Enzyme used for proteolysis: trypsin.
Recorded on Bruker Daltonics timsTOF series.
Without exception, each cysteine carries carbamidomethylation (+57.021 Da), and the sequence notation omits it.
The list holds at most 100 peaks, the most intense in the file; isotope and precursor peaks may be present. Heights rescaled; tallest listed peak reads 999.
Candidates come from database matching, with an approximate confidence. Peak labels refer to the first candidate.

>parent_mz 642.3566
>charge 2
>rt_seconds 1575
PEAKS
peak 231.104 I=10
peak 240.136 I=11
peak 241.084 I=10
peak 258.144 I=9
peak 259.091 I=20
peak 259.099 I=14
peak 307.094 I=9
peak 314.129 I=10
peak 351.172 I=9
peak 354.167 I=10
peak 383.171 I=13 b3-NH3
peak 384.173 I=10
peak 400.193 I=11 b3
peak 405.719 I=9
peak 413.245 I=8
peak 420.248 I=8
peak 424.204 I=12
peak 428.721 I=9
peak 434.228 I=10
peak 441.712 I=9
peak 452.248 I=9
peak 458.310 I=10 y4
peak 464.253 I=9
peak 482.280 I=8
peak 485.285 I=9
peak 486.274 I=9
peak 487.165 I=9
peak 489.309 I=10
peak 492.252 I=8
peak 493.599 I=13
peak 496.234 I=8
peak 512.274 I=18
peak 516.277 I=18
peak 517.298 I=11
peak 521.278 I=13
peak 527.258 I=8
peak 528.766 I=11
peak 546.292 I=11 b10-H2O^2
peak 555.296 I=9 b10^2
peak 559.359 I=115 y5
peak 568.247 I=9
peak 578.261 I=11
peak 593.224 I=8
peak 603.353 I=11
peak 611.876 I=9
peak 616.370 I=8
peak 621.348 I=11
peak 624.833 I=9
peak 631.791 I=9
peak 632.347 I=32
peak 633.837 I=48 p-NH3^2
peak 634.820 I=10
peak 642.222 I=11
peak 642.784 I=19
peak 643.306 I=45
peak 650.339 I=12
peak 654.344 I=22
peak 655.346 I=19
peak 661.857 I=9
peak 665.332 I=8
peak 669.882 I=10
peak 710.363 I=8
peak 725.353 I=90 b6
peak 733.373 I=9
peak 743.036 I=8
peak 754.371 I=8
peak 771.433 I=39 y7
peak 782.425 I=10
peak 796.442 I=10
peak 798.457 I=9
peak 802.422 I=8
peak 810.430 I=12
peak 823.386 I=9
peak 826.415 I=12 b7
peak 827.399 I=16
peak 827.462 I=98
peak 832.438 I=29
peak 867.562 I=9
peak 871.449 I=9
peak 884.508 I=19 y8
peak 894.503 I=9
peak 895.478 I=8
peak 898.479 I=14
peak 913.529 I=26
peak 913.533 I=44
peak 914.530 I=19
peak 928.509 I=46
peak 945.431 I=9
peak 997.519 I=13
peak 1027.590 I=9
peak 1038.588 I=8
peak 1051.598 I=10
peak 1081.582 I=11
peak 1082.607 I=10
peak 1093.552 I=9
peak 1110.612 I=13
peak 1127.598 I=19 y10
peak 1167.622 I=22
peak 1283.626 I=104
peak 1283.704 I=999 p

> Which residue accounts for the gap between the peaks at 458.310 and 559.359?
Between the peaks lies a gap of 101.049, matching threonine (T), for which the residue mass is 101.048.

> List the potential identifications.
1) RNELPDTLGLR (0.99)

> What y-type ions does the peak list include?
y4, y5, y7, y8 and y10.

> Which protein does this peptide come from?
Hexitol phosphatase B (hxpB, Q7ADF8, Escherichia coli), residues 43 to 53.

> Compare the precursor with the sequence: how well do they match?
-0.5 ppm, based on a calculated m/z of 642.3570.

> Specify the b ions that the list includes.
b3, b6, b7 and b10.